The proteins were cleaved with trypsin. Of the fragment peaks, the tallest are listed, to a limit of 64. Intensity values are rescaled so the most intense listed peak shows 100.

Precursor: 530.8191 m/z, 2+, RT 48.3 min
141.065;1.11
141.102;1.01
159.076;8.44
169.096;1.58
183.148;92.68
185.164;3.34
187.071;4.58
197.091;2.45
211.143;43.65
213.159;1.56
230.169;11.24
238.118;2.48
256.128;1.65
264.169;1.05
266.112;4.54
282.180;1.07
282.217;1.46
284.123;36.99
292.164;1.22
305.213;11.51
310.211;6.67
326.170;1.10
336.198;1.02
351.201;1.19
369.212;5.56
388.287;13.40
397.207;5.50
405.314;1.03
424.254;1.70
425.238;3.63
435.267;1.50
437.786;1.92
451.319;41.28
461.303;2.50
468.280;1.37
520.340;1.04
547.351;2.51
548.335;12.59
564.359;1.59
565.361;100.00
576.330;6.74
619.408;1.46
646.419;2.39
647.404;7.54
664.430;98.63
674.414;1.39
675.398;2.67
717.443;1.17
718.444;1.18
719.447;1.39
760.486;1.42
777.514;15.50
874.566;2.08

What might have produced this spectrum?
* DAPIVNK[TMTpro] (almost certain)

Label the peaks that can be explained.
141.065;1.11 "?"
141.102;1.01 "internal AP-CO"
159.076;8.44 "a2"
169.096;1.58 "internal AP"
183.148;92.68 "internal PI-CO"
185.164;3.34 "internal IV-CO"
187.071;4.58 "b2"
197.091;2.45 "?"
211.143;43.65 "internal PI"
213.159;1.56 "internal IV"
230.169;11.24 "?"
238.118;2.48 "?"
256.128;1.65 "a3"
264.169;1.05 "?"
266.112;4.54 "b3-H2O"
282.180;1.07 "internal API"
282.217;1.46 "?"
284.123;36.99 "b3"
292.164;1.22 "?"
305.213;11.51 "tag ion"
310.211;6.67 "internal PIV"
326.170;1.10 "?"
336.198;1.02 "?"
351.201;1.19 "?"
369.212;5.56 "a4"
388.287;13.40 "?"
397.207;5.50 "b4"
405.314;1.03 "?"
424.254;1.70 "internal PIVN"
425.238;3.63 "?"
435.267;1.50 "?"
437.786;1.92 "y5^2"
451.319;41.28 "y1"
461.303;2.50 "?"
468.280;1.37 "?"
520.340;1.04 "?"
547.351;2.51 "y2-H2O"
548.335;12.59 "y2-NH3"
564.359;1.59 "?"
565.361;100.00 "y2"
576.330;6.74 "?"
619.408;1.46 "?"
646.419;2.39 "y3-H2O"
647.404;7.54 "y3-NH3"
664.430;98.63 "y3"
674.414;1.39 "?"
675.398;2.67 "?"
717.443;1.17 "?"
718.444;1.18 "?"
719.447;1.39 "?"
760.486;1.42 "y4-NH3"
777.514;15.50 "y4"
874.566;2.08 "y5"